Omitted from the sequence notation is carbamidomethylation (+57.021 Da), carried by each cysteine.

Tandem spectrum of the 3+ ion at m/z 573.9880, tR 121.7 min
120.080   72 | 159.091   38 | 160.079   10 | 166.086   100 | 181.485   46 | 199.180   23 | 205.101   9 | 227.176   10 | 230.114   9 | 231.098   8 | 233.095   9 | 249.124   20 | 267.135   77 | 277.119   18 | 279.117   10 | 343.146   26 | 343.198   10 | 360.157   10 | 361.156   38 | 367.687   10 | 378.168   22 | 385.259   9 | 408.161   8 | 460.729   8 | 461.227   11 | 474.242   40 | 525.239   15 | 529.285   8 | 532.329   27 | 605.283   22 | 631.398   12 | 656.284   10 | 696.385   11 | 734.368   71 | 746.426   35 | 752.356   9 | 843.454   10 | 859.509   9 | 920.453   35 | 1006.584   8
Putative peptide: EM[Oxidation]KPVIFLDVFLPR (0.90)
Monoisotopic mass: 1718.9430 Da | Precursor error: -0.5 ppm | Bonds covered: 6 of 13 | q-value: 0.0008 | Source protein: DNA-dependent protein kinase catalytic subunit (PRKDC, P78527) | Position in protein: 900-913 | Taxon: Homo sapiens | Measured neutral mass: 1718.942 Da | Order taken from the database: E1-I6, L12-R14
Matched peaks:
120.080   72 F immonium | 159.091   38 none | 160.079   10 none | 166.086   100 none | 181.485   46 none | 199.180   23 none | 205.101   9 none | 227.176   10 none | 230.114   9 none | 231.098   8 none | 233.095   9 none | 249.124   20 none | 267.135   77 none | 277.119   18 none | 279.117   10 none | 343.146   26 none | 343.198   10 none | 360.157   10 none | 361.156   38 none | 367.687   10 none | 378.168   22 none | 385.259   9 y3 | 408.161   8 none | 460.729   8 none | 461.227   11 none | 474.242   40 none | 525.239   15 none | 529.285   8 none | 532.329   27 y4 | 605.283   22 none | 631.398   12 y5 | 656.284   10 none | 696.385   11 b6-H2O | 734.368   71 none | 746.426   35 y6 | 752.356   9 none | 843.454   10 b7-H2O | 859.509   9 y7 | 920.453   35 none | 1006.584   8 y8

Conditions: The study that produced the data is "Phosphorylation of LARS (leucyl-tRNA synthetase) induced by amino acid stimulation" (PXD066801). Sample species: Homo sapiens. Sample conditions: strain: HEK293T; material: cells; genotype: overexpression of FLAG-tagged LARS; extract: anti-FLAG affinity purification, in-gel digest of LARS band. Proteins were cut into peptides with trypsin. Tandem mass spectra were obtained on Orbitrap Eclipse.